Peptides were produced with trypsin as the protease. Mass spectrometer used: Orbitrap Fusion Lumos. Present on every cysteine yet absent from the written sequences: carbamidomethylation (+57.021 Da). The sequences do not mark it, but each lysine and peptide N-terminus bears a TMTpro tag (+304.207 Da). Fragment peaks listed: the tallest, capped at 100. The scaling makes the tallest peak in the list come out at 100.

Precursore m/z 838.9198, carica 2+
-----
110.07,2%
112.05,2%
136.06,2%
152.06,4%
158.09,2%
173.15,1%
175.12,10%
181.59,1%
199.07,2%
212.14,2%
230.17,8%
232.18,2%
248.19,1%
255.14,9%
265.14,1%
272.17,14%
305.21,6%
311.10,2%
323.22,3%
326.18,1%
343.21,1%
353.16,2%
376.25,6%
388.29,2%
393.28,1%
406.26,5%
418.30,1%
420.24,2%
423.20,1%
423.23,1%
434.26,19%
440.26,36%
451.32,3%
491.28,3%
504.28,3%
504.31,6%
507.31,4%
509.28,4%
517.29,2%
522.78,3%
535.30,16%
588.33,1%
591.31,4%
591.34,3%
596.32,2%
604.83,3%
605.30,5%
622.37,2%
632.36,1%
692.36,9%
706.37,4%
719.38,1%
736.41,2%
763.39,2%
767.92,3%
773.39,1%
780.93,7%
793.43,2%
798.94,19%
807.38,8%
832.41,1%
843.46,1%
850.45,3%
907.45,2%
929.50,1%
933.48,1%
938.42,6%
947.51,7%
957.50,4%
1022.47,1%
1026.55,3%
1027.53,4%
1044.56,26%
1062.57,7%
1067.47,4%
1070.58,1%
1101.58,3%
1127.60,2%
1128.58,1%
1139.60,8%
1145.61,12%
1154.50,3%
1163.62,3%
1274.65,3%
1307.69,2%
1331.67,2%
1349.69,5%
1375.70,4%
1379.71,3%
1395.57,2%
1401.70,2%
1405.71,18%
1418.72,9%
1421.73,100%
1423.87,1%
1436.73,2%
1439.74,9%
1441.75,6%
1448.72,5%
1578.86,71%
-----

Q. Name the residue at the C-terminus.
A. Arginine, i.e. R.

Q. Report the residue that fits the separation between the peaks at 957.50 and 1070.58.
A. gap=113.08; residue=leucine or isoleucine (L/I); residue mass=113.08

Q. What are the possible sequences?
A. ETPPGGNLS[Phospho]PAPR
Estimated probability: 0.99

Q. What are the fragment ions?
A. y_1-17 (158.09) | y_1 (175.12) | y_2-17 (255.14) | y_2 (272.17) | whole tag (305.21) | y_3-17 (326.18) | y_3 (343.21) | a_1 (406.26) | internal PPGGN (423.20) | y_4-17 (423.23) | b_1 (434.26) | y_4 (440.26) | a_2 (507.31) | y_5-98 (509.28) | b_2-18 (517.29) | y_11-98^2+ (522.78) | b_2 (535.30) | y_6-98 (622.37) | b_3 (632.36) | y_7-98 (736.41) | y_8-98 (793.43) | b_6 (843.46) | y_9-98 (850.45) | a_7 (929.50) | y_10-98 (947.51) | b_7 (957.50) | y_11-98 (1044.56) | b_8 (1070.58) | b_9-98 (1139.60) | y_12-98 (1145.61) | b_11-98 (1307.69)

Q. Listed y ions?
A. y1, y2, y3 and y4.